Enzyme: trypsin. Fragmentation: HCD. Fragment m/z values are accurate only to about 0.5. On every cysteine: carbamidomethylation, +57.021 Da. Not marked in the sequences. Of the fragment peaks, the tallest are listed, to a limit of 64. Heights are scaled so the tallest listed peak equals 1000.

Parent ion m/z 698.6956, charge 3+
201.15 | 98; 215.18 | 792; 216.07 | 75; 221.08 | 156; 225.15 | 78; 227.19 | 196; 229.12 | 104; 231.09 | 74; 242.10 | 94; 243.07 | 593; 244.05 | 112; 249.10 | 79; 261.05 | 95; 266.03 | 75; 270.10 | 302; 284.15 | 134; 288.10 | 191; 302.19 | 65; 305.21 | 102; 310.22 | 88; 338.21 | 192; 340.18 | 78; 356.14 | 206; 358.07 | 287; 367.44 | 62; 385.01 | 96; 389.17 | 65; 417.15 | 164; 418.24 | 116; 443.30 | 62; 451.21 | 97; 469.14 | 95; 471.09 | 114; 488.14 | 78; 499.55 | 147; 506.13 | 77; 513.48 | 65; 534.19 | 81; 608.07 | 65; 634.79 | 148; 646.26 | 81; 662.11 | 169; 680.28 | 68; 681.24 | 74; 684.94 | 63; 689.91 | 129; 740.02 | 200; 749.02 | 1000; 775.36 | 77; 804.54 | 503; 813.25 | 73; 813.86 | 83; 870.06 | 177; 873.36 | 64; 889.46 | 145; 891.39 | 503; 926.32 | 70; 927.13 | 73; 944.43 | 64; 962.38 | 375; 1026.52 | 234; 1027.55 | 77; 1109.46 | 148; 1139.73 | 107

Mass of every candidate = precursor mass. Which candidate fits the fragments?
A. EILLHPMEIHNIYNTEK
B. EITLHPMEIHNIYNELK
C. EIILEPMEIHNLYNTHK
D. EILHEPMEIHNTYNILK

EIILEPMEIHNLYNTHK, labeled C.

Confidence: very high
Annotated peaks:
284.15 y2
775.36 y6
889.46 y7
1026.52 y8
634.79 y10(2+)
749.02 y12(2+)
813.86 y13(2+)
870.06 y14(2+)
926.32 y15(2+)
243.07 b2
356.14 b3
740.02 y12-H2O(2+)
804.54 y13-H2O(2+)
225.15 b2-H2O
338.21 b3-H2O
451.21 b4-H2O
215.18 a2
469.14 b4 or b8-H2O(2+)
1027.55 y8+i